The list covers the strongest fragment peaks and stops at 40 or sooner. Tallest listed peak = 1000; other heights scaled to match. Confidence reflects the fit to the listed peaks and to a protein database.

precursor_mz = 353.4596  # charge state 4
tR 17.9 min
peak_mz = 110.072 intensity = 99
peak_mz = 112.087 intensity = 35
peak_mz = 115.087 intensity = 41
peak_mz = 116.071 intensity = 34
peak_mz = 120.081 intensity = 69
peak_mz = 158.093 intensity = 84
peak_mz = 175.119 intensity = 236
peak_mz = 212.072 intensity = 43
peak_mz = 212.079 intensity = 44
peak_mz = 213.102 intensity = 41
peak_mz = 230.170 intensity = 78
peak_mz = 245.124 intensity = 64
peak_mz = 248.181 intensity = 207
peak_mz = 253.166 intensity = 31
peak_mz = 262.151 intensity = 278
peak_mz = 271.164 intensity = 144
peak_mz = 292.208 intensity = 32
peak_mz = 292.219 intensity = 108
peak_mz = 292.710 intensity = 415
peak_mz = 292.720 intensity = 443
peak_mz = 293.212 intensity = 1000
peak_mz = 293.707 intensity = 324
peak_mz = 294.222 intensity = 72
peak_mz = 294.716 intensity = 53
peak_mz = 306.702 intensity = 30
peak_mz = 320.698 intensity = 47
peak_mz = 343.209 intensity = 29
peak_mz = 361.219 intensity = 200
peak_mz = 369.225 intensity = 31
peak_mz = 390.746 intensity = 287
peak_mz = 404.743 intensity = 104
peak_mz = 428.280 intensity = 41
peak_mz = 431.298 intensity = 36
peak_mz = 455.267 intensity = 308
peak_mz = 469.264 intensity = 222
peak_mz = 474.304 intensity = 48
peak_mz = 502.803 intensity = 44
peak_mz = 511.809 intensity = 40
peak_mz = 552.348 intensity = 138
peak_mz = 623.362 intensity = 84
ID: IRDRVPAELVSR - very high, 99%
PTMs: none; Chemical formula: C60H107N21O18; Calculated monoisotopic mass: 1409.8103 Da; Matched intensity: 29%; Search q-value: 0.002; Protein's organism: Synechococcus elongatus; Order not shown by the fragments: I1-R4
Assignments:
y1: 175.119
y2: 262.151
y3: 361.219
y4: 474.304
b4²⁺: 271.164
b5²⁺: 320.698
b6²⁺: 369.225
b7²⁺: 404.743
b8²⁺: 469.264
y1-NH3: 158.093
y2-NH3: 245.124
y3-H2O: 343.209
b2-NH3: 253.166
b5-NH3: 623.362
R-NH3 immonium: 112.087

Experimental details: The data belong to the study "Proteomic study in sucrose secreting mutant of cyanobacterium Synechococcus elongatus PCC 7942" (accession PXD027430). Species sampled: Synechococcus elongatus PCC 7942 = FACHB-805. Proteomic analysis of a Synechococcus elongatus PCC 7942 strain engineered for inducible sucrose secretion, to see how sucrose export changes the proteome. Samples were TMT-labelled and pooled, so the single run holds several conditions mixed together. Recorded for this sample: strain: PCC 7942. Enzymatic digestion was performed using trypsin. Mass spectrometer used: Q Exactive HF.